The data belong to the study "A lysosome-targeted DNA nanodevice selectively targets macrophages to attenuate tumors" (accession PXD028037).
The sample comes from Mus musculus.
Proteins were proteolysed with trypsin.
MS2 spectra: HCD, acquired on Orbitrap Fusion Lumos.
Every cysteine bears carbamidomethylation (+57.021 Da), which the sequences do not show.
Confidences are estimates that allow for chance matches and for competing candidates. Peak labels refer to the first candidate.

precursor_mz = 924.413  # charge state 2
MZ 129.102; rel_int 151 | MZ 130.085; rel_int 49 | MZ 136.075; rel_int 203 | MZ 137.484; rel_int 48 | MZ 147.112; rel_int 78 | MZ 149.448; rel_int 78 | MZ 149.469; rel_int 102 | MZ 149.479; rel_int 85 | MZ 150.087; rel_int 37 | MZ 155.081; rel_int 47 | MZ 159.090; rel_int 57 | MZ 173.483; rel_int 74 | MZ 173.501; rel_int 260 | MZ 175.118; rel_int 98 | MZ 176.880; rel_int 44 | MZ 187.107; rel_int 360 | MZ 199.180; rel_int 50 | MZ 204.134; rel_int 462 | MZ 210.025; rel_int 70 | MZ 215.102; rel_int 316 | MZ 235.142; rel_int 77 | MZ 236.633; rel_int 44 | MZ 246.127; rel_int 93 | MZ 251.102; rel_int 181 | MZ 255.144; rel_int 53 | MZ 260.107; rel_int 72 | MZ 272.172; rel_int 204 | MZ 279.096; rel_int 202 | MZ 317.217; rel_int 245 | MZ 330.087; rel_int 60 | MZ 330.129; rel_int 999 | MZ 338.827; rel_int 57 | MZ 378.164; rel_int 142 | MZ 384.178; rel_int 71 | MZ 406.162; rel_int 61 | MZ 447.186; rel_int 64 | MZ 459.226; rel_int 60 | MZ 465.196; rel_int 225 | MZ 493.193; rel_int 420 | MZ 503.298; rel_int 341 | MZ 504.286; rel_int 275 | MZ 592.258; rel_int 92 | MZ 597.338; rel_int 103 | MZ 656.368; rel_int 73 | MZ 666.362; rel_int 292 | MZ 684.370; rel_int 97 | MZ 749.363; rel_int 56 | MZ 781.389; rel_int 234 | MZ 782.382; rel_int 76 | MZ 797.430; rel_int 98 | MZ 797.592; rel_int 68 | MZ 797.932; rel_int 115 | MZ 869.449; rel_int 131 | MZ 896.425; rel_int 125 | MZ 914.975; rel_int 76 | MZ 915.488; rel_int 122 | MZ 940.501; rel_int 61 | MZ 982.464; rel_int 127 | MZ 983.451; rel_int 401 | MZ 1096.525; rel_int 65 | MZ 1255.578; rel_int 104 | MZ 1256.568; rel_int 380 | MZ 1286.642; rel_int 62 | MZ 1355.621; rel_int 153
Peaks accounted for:
| m/z | ion |
|---|---|
| 330.129 | b3 |
| 204.134 | y2 |
| 493.193 | b4 |
| 983.451 | y8 |
| 1256.568 | y10 |
| 187.107 | a2 |
| 503.298 | y4 |
| 215.102 | b2 |
| 666.362 | y5 |
| 317.217 | y3 |
| 781.389 | y6 |
| 465.196 | a4 |
| 136.075 | imm. Y |
| 279.096 | internal-DY |
| 251.102 | internal-DY-CO |
| 1355.621 | y11 |
| 129.102 | y1-H2O |
| 378.164 | internal-VDY |
| 896.425 | y7 |
| 592.258 | b5 |
| 147.112 | y1 |
| 260.107 | internal-VC |
| 1096.525 | y9 |
| 159.090 | imm. W |
| 130.085 | y1-NH3 |
Proposed peptide: DVDYVCISDN[+0.9840]YWLGK
Estimated confidence: 99%
Also possible: n/a
Modified residues: deamidation on N10
Bonds covered: 13 of 14
From protein: Cytosolic non-specific dipeptidase (Cndp2, Q9D1A2)
Organism: Mus musculus
Order not shown by the fragments: D1-V2